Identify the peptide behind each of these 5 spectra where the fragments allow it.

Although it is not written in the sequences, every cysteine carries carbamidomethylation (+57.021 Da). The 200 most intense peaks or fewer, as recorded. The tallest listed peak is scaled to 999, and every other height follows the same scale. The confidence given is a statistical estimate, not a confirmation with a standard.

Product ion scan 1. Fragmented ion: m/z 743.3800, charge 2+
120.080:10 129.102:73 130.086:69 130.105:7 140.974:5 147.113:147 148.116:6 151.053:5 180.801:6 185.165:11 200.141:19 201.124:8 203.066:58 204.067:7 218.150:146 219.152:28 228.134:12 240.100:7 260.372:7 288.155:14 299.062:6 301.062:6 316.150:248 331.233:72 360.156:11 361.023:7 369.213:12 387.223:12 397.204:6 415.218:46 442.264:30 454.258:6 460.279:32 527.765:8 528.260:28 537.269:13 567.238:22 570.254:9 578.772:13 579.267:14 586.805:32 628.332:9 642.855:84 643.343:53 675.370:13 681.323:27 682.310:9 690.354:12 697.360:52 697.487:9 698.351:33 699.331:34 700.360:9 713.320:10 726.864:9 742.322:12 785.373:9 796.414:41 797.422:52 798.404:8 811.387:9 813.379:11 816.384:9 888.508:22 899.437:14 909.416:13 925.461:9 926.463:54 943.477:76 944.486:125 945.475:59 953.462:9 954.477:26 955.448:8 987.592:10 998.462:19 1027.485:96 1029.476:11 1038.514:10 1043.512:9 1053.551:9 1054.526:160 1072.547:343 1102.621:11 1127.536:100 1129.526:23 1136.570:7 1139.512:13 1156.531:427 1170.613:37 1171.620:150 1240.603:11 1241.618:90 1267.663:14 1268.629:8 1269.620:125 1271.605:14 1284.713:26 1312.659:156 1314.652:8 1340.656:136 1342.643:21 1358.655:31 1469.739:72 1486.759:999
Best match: SDLVQFVSQELAK plus a sodium ion in place of a proton (+21.982 Da), site not determined (prob. 90%)
Marked peaks: 147.113 is y1; 218.150 is y2; 331.233 is y3; 697.360 is y6; 796.414 is y7; 943.477 is y8; 1170.613 is y10; 203.066 is b2; 316.150 is b3; 415.218 is b4; 690.354 is b6; 1268.629 is b11; 129.102 is y1-H2O; 130.086 is y1-NH3; 200.141 is y2-H2O; 201.124 is y2-NH3; 925.461 is y8-H2O; 926.463 is y8-NH3; 1053.551 is y9-H2O; 1054.526 is y9-NH3; 527.765 is y9-NH3++; 397.204 is b4-H2O; 288.155 is a3; 387.223 is a4; 120.080 is immonium F; 130.105 is y1-H2O isotope; 148.116 is y1 isotope; 204.067 is b2 isotope; 219.152 is y2 isotope

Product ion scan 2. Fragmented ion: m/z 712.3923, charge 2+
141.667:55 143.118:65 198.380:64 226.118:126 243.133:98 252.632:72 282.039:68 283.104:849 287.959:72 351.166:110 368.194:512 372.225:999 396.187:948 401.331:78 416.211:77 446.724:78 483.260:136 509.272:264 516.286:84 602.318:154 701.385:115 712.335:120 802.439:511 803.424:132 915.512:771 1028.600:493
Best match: AN(-nh3)NIIITVTEPQK (prob. 35%); else ANN(-nh3)IIITVTEPQK (prob. 35%)
Marked peaks (top candidate): 372.225 is y3; 602.318 is y5; 701.385 is y6; 802.439 is y7; 915.512 is y8; 1028.600 is y9; 283.104 is b3; 396.187 is b4; 509.272 is b5; 483.260 is y4-H2O; 368.194 is a4; 226.118 is int PQ

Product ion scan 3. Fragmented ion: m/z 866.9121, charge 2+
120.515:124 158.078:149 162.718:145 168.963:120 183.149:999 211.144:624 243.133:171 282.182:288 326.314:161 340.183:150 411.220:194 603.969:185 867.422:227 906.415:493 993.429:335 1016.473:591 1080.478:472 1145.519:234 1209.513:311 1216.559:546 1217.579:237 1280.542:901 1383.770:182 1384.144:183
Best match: LEPIAESSGANN(deam)GAM(ox)VR (prob. 75%); else LEPIAESSGAN(deam)NGAM(ox)VR (prob. 15%)
Marked peaks (top candidate): 906.415 is y9; 993.429 is y10; 1080.478 is y11; 1209.513 is y12; 1280.542 is y13; 243.133 is b2; 340.183 is b3; 1016.473 is y11-CH4SO; 1145.519 is y12-CH4SO; 282.182 is int PIA; 411.220 is int EPIA

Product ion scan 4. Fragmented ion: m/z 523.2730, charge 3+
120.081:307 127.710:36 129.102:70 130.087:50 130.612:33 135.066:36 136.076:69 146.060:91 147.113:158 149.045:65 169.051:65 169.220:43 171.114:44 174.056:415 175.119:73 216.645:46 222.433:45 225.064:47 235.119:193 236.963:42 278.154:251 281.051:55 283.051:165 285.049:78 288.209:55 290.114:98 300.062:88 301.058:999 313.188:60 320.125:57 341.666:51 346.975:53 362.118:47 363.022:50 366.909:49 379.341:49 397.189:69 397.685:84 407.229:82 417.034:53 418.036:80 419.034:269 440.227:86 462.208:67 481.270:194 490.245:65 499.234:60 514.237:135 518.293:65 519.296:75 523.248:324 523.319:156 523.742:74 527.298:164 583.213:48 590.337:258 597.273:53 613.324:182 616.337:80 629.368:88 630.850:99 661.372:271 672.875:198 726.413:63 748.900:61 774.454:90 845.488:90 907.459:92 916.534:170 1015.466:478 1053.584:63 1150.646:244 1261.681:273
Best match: AW(diox)QPHAALAAAAVMK (prob. 90%)
Marked peaks: 147.113 is y1; 278.154 is y2; 519.296 is y5; 590.337 is y6; 661.372 is y7; 774.454 is y8; 845.488 is y9; 916.534 is y10; 1053.584 is y11; 527.298 is y11++; 1150.646 is y12; 748.900 is y14++; 290.114 is b2; 397.685 is b7++; 907.459 is b8; 129.102 is y1-H2O; 130.087 is y1-NH3; 1261.681 is y13-NH3; 313.188 is int AAAV

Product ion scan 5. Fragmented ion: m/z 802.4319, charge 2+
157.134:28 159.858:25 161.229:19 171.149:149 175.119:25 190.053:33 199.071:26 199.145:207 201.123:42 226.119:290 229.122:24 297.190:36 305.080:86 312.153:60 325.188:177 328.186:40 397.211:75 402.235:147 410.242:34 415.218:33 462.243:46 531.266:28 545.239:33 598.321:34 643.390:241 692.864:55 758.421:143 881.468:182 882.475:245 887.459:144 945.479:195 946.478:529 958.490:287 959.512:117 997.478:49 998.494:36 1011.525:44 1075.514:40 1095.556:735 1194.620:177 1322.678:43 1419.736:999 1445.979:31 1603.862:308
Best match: ALPQVHAEN(deam)GNIIAR (prob. 98%)
Marked peaks: 175.119 is y1; 643.390 is y6; 758.421 is y7; 887.459 is y8; 958.490 is y9; 1095.556 is y10; 1194.620 is y11; 1322.678 is y12; 1419.736 is y13; 410.242 is b4; 415.218 is b8-NH3++; 157.134 is a2; 1603.862 is p; 226.119 is int PQ; 325.188 is int PQV; 462.243 is int PQVH

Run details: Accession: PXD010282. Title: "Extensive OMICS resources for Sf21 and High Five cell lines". The study covers Spodoptera frugiperda and Trichoplusia ni. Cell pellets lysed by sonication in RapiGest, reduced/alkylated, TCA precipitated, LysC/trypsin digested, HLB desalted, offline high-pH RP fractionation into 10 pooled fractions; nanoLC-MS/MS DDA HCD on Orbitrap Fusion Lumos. The proteins underwent trypsin digestion. Charge deconvolution was applied to those fragments whose charge was readable.